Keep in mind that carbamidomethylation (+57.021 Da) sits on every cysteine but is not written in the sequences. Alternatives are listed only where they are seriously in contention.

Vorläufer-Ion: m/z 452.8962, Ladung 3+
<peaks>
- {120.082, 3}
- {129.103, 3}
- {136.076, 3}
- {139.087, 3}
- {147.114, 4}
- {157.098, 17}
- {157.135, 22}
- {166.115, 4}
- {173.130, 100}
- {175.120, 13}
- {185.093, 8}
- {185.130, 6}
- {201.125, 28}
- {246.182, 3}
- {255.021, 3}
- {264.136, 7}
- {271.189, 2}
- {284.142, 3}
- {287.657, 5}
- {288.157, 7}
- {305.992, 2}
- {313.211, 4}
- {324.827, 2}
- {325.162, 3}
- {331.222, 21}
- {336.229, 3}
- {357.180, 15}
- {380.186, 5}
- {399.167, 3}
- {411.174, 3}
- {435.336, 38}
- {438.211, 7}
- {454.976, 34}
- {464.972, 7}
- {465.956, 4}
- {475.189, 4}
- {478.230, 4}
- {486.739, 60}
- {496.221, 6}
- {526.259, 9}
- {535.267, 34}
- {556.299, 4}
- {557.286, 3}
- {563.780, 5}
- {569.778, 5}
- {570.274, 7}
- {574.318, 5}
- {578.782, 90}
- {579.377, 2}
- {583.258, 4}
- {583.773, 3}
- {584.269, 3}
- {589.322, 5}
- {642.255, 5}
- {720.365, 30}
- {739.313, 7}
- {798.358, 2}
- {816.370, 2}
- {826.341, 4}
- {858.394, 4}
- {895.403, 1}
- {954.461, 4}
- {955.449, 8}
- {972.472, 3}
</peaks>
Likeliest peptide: SLSPPWDQDRR (prob. 99%)
Mods: none | Chemical formula: C58H89N19O19 | Monoisotopic mass: 1355.6582 Da | Mass error: +6.3 ppm | Share of listed intensity explained: 68% | Backbone bonds with an ion: 7 of 10 | Source protein: Melanoma inhibitory activity protein 2 (MIA2, Q96PC5) | Taxon: Homo sapiens
Peak assignments: {"175.120": "y1", "331.222": "y2", "166.115": "y2 2+", "287.657": "y4 2+", "438.211": "y6 2+", "972.472": "y7", "486.739": "y7 2+", "535.267": "y8 2+", "357.180": "y8 3+", "578.782": "y9 2+", "201.125": "b2", "288.157": "b3", "313.211": "y2-H2O", "556.299": "y4-H2O", "557.286": "y4-NH3", "858.394": "y6-NH3", "954.461": "y7-H2O", "955.449": "y7-NH3", "478.230": "y7-NH3 2+", "526.259": "y8-H2O 2+", "569.778": "y9-H2O 2+", "570.274": "y9-NH3 2+", "173.130": "a2", "157.098": "int(SP-CO)", "185.093": "int(SP)", "284.142": "int(PW)", "399.167": "int(PWD)", "496.221": "int(PPWD)", "642.255": "int(PWDQD)", "739.313": "int(PPWDQD)", "798.358": "int(PWDQDR)"}

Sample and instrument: The sample analysed here came from Homo sapiens. Spectra were acquired by HCD fragmentation.